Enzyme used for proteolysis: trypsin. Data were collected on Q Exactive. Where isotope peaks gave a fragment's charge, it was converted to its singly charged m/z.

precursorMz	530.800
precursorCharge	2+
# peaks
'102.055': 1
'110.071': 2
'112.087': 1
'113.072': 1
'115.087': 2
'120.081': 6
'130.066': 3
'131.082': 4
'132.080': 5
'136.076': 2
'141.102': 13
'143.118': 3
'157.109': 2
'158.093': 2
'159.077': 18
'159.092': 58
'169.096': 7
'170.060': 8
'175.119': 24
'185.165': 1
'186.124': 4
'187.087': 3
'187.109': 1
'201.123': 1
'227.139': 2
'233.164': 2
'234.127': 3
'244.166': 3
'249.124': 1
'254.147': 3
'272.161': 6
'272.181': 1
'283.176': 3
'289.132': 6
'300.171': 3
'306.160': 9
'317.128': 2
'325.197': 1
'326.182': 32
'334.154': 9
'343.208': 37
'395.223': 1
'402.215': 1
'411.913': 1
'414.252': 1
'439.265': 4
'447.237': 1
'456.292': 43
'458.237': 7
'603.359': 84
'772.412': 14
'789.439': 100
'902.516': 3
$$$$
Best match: TGIWFLPAR (confident)
Modifications: none
Molecular formula: C52H77N13O11
Backbone bonds with an ion: 6 of 8
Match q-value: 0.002
Observed mass: 1059.585 Da
Residues the ladder does not order: T1-G2, P7-A8
Ion assignments: Imm-R-NH3 (112.087), Imm-F (120.081), a(2)+ (131.082), internal PA-CO (141.102), y(1)-H2O+ (157.109), y(1)-NH3+ (158.093), b(2)+ (159.077), Imm-W (159.092), internal PA (169.096), y(1)+ (175.119), a(3)+ (244.166), b(3)-H2O+ (254.147), b(3)+ (272.161), internal IW (300.171), internal WF-CO (306.160), y(3)-H2O+ (325.197), y(3)-NH3+ (326.182), internal WF (334.154), y(3)+ (343.208), y(6)++ (395.223), y(4)-NH3+ (439.265), internal IWF (447.237), y(4)+ (456.292), b(4)+ (458.237), y(5)+ (603.359), y(6)-NH3+ (772.412), y(6)+ (789.439), y(7)+ (902.516)